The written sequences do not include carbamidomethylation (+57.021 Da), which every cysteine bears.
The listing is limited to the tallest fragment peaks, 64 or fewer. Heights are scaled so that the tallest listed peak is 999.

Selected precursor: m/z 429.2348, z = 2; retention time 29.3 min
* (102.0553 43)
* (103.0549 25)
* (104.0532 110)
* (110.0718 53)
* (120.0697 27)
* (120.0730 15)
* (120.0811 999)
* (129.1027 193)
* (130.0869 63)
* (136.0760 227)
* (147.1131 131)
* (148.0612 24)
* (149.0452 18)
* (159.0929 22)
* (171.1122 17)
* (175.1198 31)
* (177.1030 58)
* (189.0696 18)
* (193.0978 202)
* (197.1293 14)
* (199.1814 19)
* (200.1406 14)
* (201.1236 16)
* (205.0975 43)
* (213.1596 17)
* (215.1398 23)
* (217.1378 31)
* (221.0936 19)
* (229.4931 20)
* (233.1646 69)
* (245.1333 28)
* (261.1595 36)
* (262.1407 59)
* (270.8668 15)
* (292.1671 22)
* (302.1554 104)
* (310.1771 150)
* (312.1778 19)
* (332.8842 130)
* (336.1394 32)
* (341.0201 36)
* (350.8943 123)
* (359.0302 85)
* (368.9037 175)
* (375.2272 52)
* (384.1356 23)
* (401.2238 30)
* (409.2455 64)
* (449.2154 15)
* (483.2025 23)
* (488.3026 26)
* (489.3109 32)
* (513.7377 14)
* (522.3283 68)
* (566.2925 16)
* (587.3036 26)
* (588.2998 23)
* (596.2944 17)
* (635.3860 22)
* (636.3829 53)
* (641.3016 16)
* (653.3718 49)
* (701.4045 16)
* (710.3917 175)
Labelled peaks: y1 147.11; y2 310.18; y3 409.25; y4 522.33; y5 653.37; y6 710.39; b2 205.10; b3 336.14; y1-H2O 129.10; y1-NH3 130.09; y2-H2O 292.17; a2 177.10; int GM 189.07; int LV 213.16; int ML-CO 217.14; int ML 245.13; int GML 302.16; int GMLV 401.22; Imm-M 104.05; Imm-F 120.08; Imm-Y 136.08
Best match: FGMLVYK
Est. probability: 0.99
PTMs: none
Theoretical neutral mass: 856.4517 Da
Matched intensity: 60%
Cleavages seen: 6 of 6
Observed mass: 856.455 Da

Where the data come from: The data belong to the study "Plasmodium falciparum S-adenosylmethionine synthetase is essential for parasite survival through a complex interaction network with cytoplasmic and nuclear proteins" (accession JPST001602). Sample details: organism: Plasmodium falciparum; strain: NF54; extract: streptavidin pull-down of biotinylated proteins; method: nanoLC-MS/MS Orbitrap Exploris 480 DDA positive mode. The protein sample was treated with trypsin for digestion. Method used for fragmentation: HCD.